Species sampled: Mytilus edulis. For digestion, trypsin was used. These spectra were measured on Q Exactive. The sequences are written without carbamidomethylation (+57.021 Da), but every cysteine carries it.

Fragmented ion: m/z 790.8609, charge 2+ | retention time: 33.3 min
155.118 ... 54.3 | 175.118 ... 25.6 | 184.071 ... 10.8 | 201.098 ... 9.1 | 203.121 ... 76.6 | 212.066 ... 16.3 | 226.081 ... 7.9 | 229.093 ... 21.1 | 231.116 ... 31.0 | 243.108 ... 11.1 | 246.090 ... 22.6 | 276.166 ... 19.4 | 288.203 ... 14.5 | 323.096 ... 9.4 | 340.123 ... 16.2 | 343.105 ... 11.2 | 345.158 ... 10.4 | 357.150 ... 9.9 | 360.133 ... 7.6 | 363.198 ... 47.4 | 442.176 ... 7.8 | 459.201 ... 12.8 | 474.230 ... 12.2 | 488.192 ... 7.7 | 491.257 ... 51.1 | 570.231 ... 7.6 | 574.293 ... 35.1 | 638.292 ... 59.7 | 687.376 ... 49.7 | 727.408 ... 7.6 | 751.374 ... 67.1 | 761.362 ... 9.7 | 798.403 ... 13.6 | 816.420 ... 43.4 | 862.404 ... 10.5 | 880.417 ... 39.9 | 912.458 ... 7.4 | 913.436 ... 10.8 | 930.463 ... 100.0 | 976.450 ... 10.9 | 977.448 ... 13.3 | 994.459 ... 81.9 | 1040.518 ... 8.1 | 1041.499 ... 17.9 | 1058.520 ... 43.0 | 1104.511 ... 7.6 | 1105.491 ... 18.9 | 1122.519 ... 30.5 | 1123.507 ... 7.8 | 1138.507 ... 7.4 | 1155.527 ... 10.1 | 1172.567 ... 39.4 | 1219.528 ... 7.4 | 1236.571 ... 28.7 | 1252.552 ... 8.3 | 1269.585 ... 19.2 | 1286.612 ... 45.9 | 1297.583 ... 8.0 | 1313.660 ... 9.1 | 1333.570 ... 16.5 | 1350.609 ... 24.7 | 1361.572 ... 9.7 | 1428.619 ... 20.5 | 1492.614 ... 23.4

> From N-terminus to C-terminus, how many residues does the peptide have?
Length: 13 residues.

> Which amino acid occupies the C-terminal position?
That is arginine (R).

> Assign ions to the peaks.
y8-CH4SO 930.463
y8 994.459
a2 203.121
y6 751.374
y5 638.292
y4 491.257
y6-CH4SO 687.376
y3 363.198
y11-CH4SO 1286.612
y7-CH4SO 816.420
y9-CH4SO 1058.520
y7 880.417
y10-CH4SO 1172.567
y5-CH4SO 574.293
b2 231.116
y9 1122.519
y10 1236.571
y1 175.118
y11 1350.609
internal MN 246.090
internal NN 229.093
y2 276.166
y9-NH3 1105.491
y11-NH3 1333.570
y8-H2O isotope 977.448
b4 459.201
y4-NH3 474.230
internal NQ 243.108
y8-H2O 976.450
y7-H2O 862.404
b3 345.158
internal NNQ 357.150
internal NN-CO 201.098
b4-NH3 442.176
internal MNNQ 488.192
b5-NH3 570.231
y9-H2O 1104.511
internal MNN 360.133
y10-NH3 1219.528

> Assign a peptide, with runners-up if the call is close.
VMNNQNELM[Oxidation]QSTR
Estimated probability: 0.99